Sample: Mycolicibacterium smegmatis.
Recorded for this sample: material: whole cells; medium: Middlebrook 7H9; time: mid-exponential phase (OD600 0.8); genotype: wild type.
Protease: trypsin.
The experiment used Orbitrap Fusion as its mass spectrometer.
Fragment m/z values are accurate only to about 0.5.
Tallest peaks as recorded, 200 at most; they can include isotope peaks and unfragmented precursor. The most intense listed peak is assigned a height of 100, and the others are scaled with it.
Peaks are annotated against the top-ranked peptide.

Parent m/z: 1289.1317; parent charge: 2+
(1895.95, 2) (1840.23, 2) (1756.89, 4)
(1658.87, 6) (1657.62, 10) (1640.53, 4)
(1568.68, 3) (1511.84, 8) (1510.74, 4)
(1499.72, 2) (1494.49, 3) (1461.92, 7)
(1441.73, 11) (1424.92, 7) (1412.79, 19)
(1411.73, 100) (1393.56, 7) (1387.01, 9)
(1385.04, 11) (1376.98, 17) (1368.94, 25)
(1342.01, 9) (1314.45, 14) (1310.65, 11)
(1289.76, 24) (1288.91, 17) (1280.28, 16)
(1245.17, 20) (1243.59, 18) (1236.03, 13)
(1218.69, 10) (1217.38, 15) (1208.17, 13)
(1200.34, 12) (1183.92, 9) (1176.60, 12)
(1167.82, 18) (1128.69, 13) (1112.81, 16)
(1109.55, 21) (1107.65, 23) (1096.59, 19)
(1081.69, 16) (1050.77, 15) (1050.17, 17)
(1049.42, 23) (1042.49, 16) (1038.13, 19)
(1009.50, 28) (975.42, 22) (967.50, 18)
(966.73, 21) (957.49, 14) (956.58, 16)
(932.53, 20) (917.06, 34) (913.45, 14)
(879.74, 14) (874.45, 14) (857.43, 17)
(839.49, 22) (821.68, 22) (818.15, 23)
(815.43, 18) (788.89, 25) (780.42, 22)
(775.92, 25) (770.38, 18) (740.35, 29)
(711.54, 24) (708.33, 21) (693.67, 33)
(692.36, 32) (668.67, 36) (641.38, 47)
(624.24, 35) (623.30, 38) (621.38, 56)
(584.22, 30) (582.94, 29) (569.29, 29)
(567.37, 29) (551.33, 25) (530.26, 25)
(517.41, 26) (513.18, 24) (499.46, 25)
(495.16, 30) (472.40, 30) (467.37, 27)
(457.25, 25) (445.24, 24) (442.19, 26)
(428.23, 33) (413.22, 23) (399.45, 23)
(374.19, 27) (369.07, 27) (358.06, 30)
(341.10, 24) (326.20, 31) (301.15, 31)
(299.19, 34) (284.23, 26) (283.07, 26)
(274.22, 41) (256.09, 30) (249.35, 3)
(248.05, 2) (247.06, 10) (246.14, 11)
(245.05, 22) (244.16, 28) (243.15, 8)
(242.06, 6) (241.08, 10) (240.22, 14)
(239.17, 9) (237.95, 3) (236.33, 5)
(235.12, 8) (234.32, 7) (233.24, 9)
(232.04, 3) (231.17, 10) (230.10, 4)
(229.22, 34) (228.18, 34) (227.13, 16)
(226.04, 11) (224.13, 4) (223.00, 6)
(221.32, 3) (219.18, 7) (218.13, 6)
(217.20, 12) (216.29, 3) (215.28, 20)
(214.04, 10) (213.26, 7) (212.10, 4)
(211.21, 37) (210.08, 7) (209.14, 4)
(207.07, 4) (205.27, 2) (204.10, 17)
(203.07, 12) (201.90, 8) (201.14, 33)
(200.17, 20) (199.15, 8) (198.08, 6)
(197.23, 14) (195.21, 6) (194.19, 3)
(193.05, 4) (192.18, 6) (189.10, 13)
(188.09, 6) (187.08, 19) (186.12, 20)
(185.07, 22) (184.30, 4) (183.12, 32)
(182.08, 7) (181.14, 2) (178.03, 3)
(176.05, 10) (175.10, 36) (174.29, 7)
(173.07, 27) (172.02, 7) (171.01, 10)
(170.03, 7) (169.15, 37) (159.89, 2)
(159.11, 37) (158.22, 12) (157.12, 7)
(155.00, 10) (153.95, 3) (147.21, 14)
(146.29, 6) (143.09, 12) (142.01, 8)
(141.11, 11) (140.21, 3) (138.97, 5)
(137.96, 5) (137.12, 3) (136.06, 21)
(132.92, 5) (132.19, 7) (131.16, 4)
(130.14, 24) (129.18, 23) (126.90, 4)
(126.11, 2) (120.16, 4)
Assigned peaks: 175.10 y1 +R, 621.38 y4 +PYW, 692.36 y5 +A, 839.49 y6 +F, 1009.50 y8 +GL, 1096.59 y9 +S, 1243.59 y10 +F, 1411.73 y12 +PA, 1510.74 y13 +V, 228.18 b2 +QV, 1568.68 b15, 157.12 y1-H2O, 210.08 b2-H2O, 211.21 b2-NH3, 413.22 b4-NH3, 584.22 b6-NH3, 740.35 b8-NH3, 1049.42 b10-H2O, 200.17 a2, 1280.28 parent-H2O++, 120.16 Imm-F, 136.06 Imm-Y, 159.11 Imm-W, 1412.79 y12 isotope
Proposed peptides: {"QVSDNGGVYFVPAFSGLFAPYWR": "fairly high"}
Modified residues: none
Molecular formula: C124H169N29O32
Theoretical neutral mass: 2576.2488 Da
Precursor error: +0.0 ppm
Cleavages seen: 10 of 22
From protein: Glycerol kinase (glpK, I7GG85)
Organism: Mycolicibacterium smegmatis
Neutral mass: 2576.249 Da